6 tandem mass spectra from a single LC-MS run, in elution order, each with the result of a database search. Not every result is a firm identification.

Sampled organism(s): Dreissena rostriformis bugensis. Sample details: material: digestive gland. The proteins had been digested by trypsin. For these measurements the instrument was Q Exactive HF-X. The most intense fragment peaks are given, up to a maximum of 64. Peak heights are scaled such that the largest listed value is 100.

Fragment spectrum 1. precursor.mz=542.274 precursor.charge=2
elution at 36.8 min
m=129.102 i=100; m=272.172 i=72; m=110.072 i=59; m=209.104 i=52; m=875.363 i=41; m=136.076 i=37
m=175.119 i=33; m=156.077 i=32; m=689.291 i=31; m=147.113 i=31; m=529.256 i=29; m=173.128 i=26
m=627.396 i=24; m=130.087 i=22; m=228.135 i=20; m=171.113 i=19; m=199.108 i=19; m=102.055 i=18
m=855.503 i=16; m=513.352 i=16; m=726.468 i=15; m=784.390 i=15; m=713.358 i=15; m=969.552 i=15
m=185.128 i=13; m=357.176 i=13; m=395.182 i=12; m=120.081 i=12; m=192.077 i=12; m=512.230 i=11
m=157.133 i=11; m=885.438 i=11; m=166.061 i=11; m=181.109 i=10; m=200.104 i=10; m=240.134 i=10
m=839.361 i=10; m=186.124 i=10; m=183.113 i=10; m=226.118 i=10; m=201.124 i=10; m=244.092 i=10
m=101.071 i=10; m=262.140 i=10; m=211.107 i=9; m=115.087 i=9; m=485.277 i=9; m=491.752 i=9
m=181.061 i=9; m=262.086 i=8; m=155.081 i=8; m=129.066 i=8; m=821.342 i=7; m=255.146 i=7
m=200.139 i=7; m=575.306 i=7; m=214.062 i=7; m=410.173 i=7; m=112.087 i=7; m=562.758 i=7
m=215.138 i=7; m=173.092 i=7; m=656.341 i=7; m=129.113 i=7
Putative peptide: TPTAGAQTSLH
Confidence: high
Chemical formula: C45H74N14O17
Monoisotopic mass: 1082.5356 Da
Explained intensity: 19%
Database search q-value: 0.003
Neutral mass: 1082.533 Da
What each peak is:
m=129.102 i=100 (?); m=272.172 i=72 (?); m=110.072 i=59 (immonium H); m=209.104 i=52 (?); m=875.363 i=41 (?); m=136.076 i=37 (?)
m=175.119 i=33 (?); m=156.077 i=32 (y1); m=689.291 i=31 (?); m=147.113 i=31 (?); m=529.256 i=29 (?); m=173.128 i=26 (?)
m=627.396 i=24 (?); m=130.087 i=22 (?); m=228.135 i=20 (?); m=171.113 i=19 (a2); m=199.108 i=19 (b2); m=102.055 i=18 (?)
m=855.503 i=16 (?); m=513.352 i=16 (?); m=726.468 i=15 (?); m=784.390 i=15 (y8); m=713.358 i=15 (y7); m=969.552 i=15 (?)
m=185.128 i=13 (?); m=357.176 i=13 (y7^2+); m=395.182 i=12 (?); m=120.081 i=12 (?); m=192.077 i=12 (?); m=512.230 i=11 (?)
m=157.133 i=11 (?); m=885.438 i=11 (y9); m=166.061 i=11 (?); m=181.109 i=10 (?); m=200.104 i=10 (?); m=240.134 i=10 (?)
m=839.361 i=10 (?); m=186.124 i=10 (?); m=183.113 i=10 (?); m=226.118 i=10 (?); m=201.124 i=10 (?); m=244.092 i=10 (?)
m=101.071 i=10 (immonium Q); m=262.140 i=10 (?); m=211.107 i=9 (?); m=115.087 i=9 (?); m=485.277 i=9 (?); m=491.752 i=9 (y10^2+)
m=181.061 i=9 (?); m=262.086 i=8 (?); m=155.081 i=8 (?); m=129.066 i=8 (?); m=821.342 i=7 (?); m=255.146 i=7 (?)
m=200.139 i=7 (?); m=575.306 i=7 (?); m=214.062 i=7 (?); m=410.173 i=7 (?); m=112.087 i=7 (?); m=562.758 i=7 (?)
m=215.138 i=7 (?); m=173.092 i=7 (?); m=656.341 i=7 (y6); m=129.113 i=7 (?)

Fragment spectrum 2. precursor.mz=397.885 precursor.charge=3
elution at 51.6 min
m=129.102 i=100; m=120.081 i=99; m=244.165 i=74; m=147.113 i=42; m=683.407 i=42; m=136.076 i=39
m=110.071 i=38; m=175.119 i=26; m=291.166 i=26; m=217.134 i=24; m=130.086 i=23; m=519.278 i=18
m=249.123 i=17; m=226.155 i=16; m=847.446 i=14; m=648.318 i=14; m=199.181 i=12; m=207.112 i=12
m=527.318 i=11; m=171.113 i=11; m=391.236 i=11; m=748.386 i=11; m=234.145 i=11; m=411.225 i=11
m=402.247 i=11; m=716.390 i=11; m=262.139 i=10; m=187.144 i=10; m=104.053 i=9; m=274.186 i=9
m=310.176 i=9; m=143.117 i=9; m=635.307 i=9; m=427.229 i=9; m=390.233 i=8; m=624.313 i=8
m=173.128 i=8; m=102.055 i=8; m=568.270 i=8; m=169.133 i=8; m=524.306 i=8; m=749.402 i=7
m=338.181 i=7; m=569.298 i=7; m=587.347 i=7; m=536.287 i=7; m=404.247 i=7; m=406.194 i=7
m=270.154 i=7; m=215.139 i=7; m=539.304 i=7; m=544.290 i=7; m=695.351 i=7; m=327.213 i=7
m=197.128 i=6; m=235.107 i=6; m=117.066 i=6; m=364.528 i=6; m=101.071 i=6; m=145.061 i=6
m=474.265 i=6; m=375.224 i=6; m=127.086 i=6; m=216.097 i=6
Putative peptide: VPFSQEIKDK picked at isotope +1
Confidence: moderate
Neutral mass: 1190.633 Da (M+1 peak)
What each peak is:
m=129.102 i=100 (y1-18); m=120.081 i=99 (immonium F); m=244.165 i=74 (?); m=147.113 i=42 (y1); m=683.407 i=42 (?); m=136.076 i=39 (?)
m=110.071 i=38 (?); m=175.119 i=26 (?); m=291.166 i=26 (?); m=217.134 i=24 (?); m=130.086 i=23 (y1-17); m=519.278 i=18 (?)
m=249.123 i=17 (?); m=226.155 i=16 (?); m=847.446 i=14 (y7); m=648.318 i=14 (?); m=199.181 i=12 (?); m=207.112 i=12 (?)
m=527.318 i=11 (?); m=171.113 i=11 (?); m=391.236 i=11 (?); m=748.386 i=11 (?); m=234.145 i=11 (?); m=411.225 i=11 (?)
m=402.247 i=11 (?); m=716.390 i=11 (?); m=262.139 i=10 (y2); m=187.144 i=10 (?); m=104.053 i=9 (?); m=274.186 i=9 (?)
m=310.176 i=9 (?); m=143.117 i=9 (?); m=635.307 i=9 (?); m=427.229 i=9 (?); m=390.233 i=8 (y3); m=624.313 i=8 (?)
m=173.128 i=8 (?); m=102.055 i=8 (immonium E); m=568.270 i=8 (?); m=169.133 i=8 (a2); m=524.306 i=8 (?); m=749.402 i=7 (?)
m=338.181 i=7 (?); m=569.298 i=7 (?); m=587.347 i=7 (?); m=536.287 i=7 (?); m=404.247 i=7 (?); m=406.194 i=7 (?)
m=270.154 i=7 (?); m=215.139 i=7 (?); m=539.304 i=7 (?); m=544.290 i=7 (?); m=695.351 i=7 (?); m=327.213 i=7 (?)
m=197.128 i=6 (b2); m=235.107 i=6 (?); m=117.066 i=6 (?); m=364.528 i=6 (y9^3+); m=101.071 i=6 (immonium Q); m=145.061 i=6 (?)
m=474.265 i=6 (?); m=375.224 i=6 (?); m=127.086 i=6 (?); m=216.097 i=6 (?)

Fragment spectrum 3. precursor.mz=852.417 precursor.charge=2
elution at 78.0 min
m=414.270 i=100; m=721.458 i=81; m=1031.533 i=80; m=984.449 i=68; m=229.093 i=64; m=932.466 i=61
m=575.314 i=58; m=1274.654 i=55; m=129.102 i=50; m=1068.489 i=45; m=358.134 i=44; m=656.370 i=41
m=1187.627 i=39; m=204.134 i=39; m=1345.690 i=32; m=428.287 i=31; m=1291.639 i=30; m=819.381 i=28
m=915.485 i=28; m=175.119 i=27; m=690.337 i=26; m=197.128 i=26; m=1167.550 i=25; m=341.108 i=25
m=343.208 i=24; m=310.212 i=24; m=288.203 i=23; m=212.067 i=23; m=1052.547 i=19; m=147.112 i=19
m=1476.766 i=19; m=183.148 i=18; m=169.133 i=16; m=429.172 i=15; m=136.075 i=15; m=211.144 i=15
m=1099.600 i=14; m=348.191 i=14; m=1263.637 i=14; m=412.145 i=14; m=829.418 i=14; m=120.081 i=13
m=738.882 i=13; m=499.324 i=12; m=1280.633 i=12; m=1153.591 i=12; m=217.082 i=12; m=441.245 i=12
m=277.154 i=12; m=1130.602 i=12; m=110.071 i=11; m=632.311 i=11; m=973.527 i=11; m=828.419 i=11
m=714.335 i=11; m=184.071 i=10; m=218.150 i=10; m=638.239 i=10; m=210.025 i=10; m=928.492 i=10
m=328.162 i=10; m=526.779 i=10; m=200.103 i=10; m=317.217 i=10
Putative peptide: NNEASGVVLEDGTEIR picked at isotope +1
Confidence: very high
Chemical formula: C69H115N21O29
Monoisotopic mass: 1701.8170 Da
Explained intensity: 38%
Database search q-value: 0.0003
Neutral mass: 1702.819 Da (M+1 peak)
What each peak is:
m=414.270 i=100 (?); m=721.458 i=81 (?); m=1031.533 i=80 (y9); m=984.449 i=68 (?); m=229.093 i=64 (b2); m=932.466 i=61 (y8)
m=575.314 i=58 (y5); m=1274.654 i=55 (y12); m=129.102 i=50 (?); m=1068.489 i=45 (?); m=358.134 i=44 (b3); m=656.370 i=41 (?)
m=1187.627 i=39 (y11); m=204.134 i=39 (?); m=1345.690 i=32 (y13); m=428.287 i=31 (?); m=1291.639 i=30 (?); m=819.381 i=28 (y7)
m=915.485 i=28 (?); m=175.119 i=27 (y1); m=690.337 i=26 (y6); m=197.128 i=26 (?); m=1167.550 i=25 (?); m=341.108 i=25 (b3-17)
m=343.208 i=24 (?); m=310.212 i=24 (?); m=288.203 i=23 (y2); m=212.067 i=23 (b2-17); m=1052.547 i=19 (?); m=147.112 i=19 (?)
m=1476.766 i=19 (?); m=183.148 i=18 (?); m=169.133 i=16 (?); m=429.172 i=15 (b4); m=136.075 i=15 (?); m=211.144 i=15 (?)
m=1099.600 i=14 (?); m=348.191 i=14 (?); m=1263.637 i=14 (?); m=412.145 i=14 (b4-17); m=829.418 i=14 (?); m=120.081 i=13 (?)
m=738.882 i=13 (?); m=499.324 i=12 (?); m=1280.633 i=12 (?); m=1153.591 i=12 (?); m=217.082 i=12 (?); m=441.245 i=12 (?)
m=277.154 i=12 (?); m=1130.602 i=12 (y10); m=110.071 i=11 (?); m=632.311 i=11 (?); m=973.527 i=11 (?); m=828.419 i=11 (?)
m=714.335 i=11 (?); m=184.071 i=10 (?); m=218.150 i=10 (?); m=638.239 i=10 (?); m=210.025 i=10 (?); m=928.492 i=10 (?)
m=328.162 i=10 (?); m=526.779 i=10 (?); m=200.103 i=10 (?); m=317.217 i=10 (?)

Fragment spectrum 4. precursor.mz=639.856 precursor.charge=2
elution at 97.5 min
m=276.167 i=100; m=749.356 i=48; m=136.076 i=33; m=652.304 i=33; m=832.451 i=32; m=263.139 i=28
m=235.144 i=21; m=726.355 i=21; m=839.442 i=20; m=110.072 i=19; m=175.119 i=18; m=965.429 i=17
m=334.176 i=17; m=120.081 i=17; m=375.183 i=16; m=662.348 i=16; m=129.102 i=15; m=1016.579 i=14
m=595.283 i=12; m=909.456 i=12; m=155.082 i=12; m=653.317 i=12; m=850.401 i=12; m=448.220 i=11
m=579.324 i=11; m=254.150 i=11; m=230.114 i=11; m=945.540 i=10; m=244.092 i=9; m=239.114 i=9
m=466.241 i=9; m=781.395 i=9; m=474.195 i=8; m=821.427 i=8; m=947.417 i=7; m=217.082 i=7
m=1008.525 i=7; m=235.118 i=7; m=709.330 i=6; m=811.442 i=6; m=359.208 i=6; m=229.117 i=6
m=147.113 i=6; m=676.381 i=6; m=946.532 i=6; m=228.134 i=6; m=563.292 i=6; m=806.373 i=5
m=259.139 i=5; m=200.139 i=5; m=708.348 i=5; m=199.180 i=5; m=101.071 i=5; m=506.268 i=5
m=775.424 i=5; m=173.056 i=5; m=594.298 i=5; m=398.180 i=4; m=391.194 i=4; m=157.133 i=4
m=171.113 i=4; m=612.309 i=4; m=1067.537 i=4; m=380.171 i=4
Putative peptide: none found
Neutral mass: 1277.697 Da

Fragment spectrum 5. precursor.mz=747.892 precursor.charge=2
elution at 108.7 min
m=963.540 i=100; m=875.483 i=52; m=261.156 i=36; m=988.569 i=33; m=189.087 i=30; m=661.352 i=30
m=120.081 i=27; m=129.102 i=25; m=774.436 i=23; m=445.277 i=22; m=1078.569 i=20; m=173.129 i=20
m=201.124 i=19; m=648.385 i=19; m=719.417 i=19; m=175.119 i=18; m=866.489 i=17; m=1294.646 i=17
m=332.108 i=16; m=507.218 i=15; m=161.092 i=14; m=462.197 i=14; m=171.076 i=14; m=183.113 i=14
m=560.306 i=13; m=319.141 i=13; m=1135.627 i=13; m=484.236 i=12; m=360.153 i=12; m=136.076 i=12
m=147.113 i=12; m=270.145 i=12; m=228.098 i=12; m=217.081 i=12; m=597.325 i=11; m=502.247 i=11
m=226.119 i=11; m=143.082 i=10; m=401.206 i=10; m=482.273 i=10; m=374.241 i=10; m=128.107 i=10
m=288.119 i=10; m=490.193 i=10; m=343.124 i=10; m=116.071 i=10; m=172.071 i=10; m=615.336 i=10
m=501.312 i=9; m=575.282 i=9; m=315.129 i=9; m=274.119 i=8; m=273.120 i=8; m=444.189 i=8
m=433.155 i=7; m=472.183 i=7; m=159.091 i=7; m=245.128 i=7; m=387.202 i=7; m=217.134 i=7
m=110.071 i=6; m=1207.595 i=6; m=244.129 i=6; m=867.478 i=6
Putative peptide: no peptide assigned
Neutral mass: 1493.769 Da

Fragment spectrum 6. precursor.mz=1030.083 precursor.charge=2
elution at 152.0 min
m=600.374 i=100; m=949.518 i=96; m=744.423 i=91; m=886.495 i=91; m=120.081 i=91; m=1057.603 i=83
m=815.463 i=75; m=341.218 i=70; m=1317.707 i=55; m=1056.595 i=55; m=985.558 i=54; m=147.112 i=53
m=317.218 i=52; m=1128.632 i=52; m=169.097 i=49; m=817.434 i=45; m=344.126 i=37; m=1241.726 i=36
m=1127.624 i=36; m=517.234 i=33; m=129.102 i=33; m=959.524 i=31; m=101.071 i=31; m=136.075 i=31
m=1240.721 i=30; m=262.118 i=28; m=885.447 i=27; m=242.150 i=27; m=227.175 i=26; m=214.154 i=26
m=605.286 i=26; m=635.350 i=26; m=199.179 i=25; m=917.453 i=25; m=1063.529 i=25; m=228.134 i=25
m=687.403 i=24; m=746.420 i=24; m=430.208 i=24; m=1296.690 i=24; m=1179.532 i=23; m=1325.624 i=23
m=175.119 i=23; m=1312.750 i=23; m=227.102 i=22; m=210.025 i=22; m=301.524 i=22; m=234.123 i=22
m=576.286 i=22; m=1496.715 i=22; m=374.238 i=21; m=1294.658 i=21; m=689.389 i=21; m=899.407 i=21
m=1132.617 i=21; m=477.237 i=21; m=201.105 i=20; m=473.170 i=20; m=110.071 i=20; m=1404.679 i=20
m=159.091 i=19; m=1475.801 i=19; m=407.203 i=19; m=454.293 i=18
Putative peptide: LVQIEYALAAVAAGSPSVGIK picked at isotope +2
Confidence: very high
Chemical formula: C94H157N23O28
Monoisotopic mass: 2056.1568 Da
Explained intensity: 49%
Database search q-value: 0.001
Neutral mass: 2058.151 Da (M+2 peak)
What each peak is:
m=600.374 i=100 (y6); m=949.518 i=96 (?); m=744.423 i=91 (y8); m=886.495 i=91 (y10); m=120.081 i=91 (?); m=1057.603 i=83 (y12 13C)
m=815.463 i=75 (y9); m=341.218 i=70 (b3); m=1317.707 i=55 (?); m=1056.595 i=55 (y12); m=985.558 i=54 (y11); m=147.112 i=53 (y1)
m=317.218 i=52 (y3); m=1128.632 i=52 (y13 13C); m=169.097 i=49 (?); m=817.434 i=45 (b7); m=344.126 i=37 (?); m=1241.726 i=36 (y14 13C)
m=1127.624 i=36 (y13); m=517.234 i=33 (?); m=129.102 i=33 (y1-18); m=959.524 i=31 (?); m=101.071 i=31 (immonium Q); m=136.075 i=31 (immonium Y)
m=1240.721 i=30 (y14); m=262.118 i=28 (?); m=885.447 i=27 (?); m=242.150 i=27 (int(AAV)); m=227.175 i=26 (?); m=214.154 i=26 (?)
m=605.286 i=26 (?); m=635.350 i=26 (?); m=199.179 i=25 (?); m=917.453 i=25 (?); m=1063.529 i=25 (?); m=228.134 i=25 (?)
m=687.403 i=24 (y7); m=746.420 i=24 (b6); m=430.208 i=24 (?); m=1296.690 i=24 (?); m=1179.532 i=23 (?); m=1325.624 i=23 (?)
m=175.119 i=23 (?); m=1312.750 i=23 (?); m=227.102 i=22 (?); m=210.025 i=22 (?); m=301.524 i=22 (?); m=234.123 i=22 (?)
m=576.286 i=22 (?); m=1496.715 i=22 (?); m=374.238 i=21 (?); m=1294.658 i=21 (?); m=689.389 i=21 (?); m=899.407 i=21 (?)
m=1132.617 i=21 (?); m=477.237 i=21 (int(IEYA)); m=201.105 i=20 (?); m=473.170 i=20 (?); m=110.071 i=20 (?); m=1404.679 i=20 (?)
m=159.091 i=19 (?); m=1475.801 i=19 (?); m=407.203 i=19 (?); m=454.293 i=18 (?)